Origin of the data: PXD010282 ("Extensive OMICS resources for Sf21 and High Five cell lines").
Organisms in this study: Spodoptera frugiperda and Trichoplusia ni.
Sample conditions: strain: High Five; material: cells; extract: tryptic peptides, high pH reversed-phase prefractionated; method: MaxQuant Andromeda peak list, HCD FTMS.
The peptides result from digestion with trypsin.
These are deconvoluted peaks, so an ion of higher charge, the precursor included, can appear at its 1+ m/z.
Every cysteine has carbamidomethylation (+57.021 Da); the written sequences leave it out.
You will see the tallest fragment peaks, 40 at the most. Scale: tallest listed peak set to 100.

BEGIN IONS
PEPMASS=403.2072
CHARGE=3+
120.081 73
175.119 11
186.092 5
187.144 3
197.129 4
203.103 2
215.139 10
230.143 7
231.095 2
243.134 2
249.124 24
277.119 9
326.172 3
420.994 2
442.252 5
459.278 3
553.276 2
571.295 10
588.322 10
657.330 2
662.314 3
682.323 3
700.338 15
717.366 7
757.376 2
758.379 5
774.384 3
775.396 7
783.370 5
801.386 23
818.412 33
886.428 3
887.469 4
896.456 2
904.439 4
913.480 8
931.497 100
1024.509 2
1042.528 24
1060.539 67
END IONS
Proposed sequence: FELTEEQRR
ID confidence: 99%
Bonds covered: 7 of 8
Species: Trichoplusia ni
Neutral mass: 1206.600 Da
Order not shown by the fragments: Q7-R8
Ion assignments: 120.081 -> immonium F, 175.119 -> y1, 187.144 -> internal LT-CO, 197.129 -> internal LT-H2O, 215.139 -> internal LT, 230.143 -> y3++, 243.134 -> internal EL, 249.124 -> a2, 277.119 -> b2, 442.252 -> y3-NH3, 459.278 -> y3, 571.295 -> y4-NH3, 588.322 -> y4, 700.338 -> y5-NH3, 717.366 -> y5, 801.386 -> y6-NH3, 818.412 -> y6, 913.480 -> y7-H2O, 931.497 -> y7, 1042.528 -> y8-H2O, 1060.539 -> y8